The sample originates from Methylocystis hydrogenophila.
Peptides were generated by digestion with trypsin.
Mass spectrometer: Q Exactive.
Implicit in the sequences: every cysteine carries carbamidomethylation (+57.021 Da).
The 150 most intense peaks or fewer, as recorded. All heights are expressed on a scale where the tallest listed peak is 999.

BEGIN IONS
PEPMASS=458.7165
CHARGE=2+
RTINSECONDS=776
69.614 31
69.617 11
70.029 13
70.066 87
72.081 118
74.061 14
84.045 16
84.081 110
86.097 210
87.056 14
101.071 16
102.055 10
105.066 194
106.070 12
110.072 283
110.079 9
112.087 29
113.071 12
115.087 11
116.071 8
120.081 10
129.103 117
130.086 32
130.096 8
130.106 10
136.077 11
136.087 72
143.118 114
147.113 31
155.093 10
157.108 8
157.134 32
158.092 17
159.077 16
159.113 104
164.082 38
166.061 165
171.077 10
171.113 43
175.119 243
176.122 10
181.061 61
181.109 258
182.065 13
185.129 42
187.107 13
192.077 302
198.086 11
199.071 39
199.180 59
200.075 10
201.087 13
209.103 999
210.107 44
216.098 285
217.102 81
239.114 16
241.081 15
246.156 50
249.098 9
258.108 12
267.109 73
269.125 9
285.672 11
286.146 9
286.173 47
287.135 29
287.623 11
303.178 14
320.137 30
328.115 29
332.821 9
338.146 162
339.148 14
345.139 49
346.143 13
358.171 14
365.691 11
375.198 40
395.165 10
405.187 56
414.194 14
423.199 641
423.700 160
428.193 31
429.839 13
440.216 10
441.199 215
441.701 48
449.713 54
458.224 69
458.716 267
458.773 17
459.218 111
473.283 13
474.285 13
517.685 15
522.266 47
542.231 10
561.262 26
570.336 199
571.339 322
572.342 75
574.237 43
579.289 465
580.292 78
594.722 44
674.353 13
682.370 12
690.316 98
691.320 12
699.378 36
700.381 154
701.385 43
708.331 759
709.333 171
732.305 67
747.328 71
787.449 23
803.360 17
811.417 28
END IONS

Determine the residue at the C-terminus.
R, arginine.

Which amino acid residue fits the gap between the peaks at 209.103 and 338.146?
The residue mass of glutamate (E) is 129.043, which matches the gap of 129.043.

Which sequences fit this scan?
AHEGFAER
Est. probability: 99%
Runners-up: none found

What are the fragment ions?
84.045 (imm(E-H2O)), 102.055 (imm(E)), 110.072 (imm(H)), 112.087 (imm(R-NH3)), 120.081 (imm(F)), 157.108 (y1-H2O), 158.092 (y1-NH3), 175.119 (y1), 176.122 (y1 13C), 181.109 (a2), 198.086 (b4 2+), 201.087 (int AE), 209.103 (b2), 210.107 (b2 13C), 239.114 (int HE-CO), 249.098 (int HE-H2O), 267.109 (int HE), 287.135 (y2-NH3), 320.137 (b3-H2O), 338.146 (b3), 339.148 (b3 13C), 358.171 (y3-NH3), 375.198 (y3), 395.165 (b4), 414.194 (y7-H2O 2+), 423.199 (y7 2+), 423.700 (y7 2+ 13C), 449.713 (p-H2O 2+), 458.716 (p 2+), 459.218 (p 2+ 13C), 522.266 (y4), 542.231 (b5), 579.289 (y5), 580.292 (y5 13C), 690.316 (y6-H2O), 691.320 (y6-H2O 13C), 708.331 (y6), 709.333 (y6 13C)

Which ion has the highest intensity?
m/z 209.103 corresponds to b2, i.e. the first 2 residues (AH), charge 1+.

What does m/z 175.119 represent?
That's y1 at m/z 175.119, in other words the last residue (R), charge 1+.